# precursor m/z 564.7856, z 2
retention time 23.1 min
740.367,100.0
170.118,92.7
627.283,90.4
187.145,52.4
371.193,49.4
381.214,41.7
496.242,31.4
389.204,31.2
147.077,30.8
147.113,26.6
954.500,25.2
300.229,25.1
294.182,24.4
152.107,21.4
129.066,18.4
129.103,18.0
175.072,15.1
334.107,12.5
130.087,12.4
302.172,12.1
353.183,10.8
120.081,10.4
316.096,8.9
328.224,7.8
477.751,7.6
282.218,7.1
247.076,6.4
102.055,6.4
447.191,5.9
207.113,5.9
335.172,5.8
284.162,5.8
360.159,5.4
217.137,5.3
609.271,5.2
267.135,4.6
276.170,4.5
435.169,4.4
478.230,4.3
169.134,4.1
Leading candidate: SSK(hib)IMDSFK [90%]
Calculated mass: 1127.5533 Da
Intensity explained: 72%
From protein: Sodium/potassium-transporting ATPase subunit alpha-2 (Atp1a2, Q6PIE5)
Residues: 152-160
Taxon: Mus musculus
Measured neutral mass: 1127.557 Da
Ion assignments: 147.11: y1; 294.18: y2; 381.21: y3; 496.24: y4; 627.28: y5; 740.37: y6; 954.50: y7; 477.75: y7^2+; 175.07: b2; 389.20: b3; 129.10: y1-H2O; 130.09: y1-NH3; 276.17: y2-H2O; 478.23: y4-H2O; 609.27: y5-H2O; 371.19: b3-H2O; 147.08: a2; 247.08: internal MD; 284.16: internal SK(hib)-H2O; 300.23: internal K(hib)I-CO; 302.17: internal SK(hib); 316.10: internal MDS-H2O; 328.22: internal K(hib)I; 334.11: internal MDS; 360.16: internal IMD; 447.19: internal IMDS; 120.08: imm F

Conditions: The biological material was derived from Mus musculus. The proteins had been digested by trypsin. MS2 spectra: HCD, acquired on Q Exactive Plus.